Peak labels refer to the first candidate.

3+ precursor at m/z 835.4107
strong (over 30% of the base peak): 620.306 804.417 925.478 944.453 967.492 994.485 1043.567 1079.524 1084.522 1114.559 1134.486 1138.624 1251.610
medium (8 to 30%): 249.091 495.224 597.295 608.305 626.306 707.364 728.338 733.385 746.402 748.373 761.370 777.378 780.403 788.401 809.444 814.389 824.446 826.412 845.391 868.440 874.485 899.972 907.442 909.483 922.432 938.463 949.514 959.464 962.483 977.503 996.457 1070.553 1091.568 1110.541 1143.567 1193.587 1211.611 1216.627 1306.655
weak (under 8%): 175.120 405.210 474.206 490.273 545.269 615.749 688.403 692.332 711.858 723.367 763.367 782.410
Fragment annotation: 405.210 y5; 620.306 y8; 733.385 y9; 804.417 y10; 967.492 y11; 1114.559 y12; 1251.610 y13; 626.306 y13^2; 944.453 y19^2; 249.091 b2; 996.457 b9; 545.269 y7-H2O; 1193.587 y24-NH3^2; 962.483 b18-H2O^2
Proposed sequence: TM[+15.9949]VGIVTYDSAVHFYALGSASGGGK
Certainty: good, 90%
PTMs: oxidation on M2
Calculated monoisotopic mass: 2503.2053 Da
Error: +2.0 ppm
Bonds covered: 10 of 24
Neutral mass: 2503.210 Da
Stretches of unproven order: T1-M2, V3-V6, T7-D9, S10-V12, G18-A20, S21-K25

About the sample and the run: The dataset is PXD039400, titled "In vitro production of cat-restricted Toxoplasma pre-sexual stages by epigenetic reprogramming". Species listed for the study: Homo sapiens and Toxoplasma gondii RH. Experimental condition: strain: RH AP2XII-1 mAID / AP2XI-2 mAID; material: infected human foreskin fibroblast cells; genotype: AP2XII-1 and AP2XI-2 conditional double knockdown (auxin-inducible degron); treatment: indole-3-acetic acid (AP2 depletion); time: 48 h; medium: DMEM with 10% fetal bovine serum. Enzymatic digestion was performed using trypsin. The measurements were made on Q Exactive HF.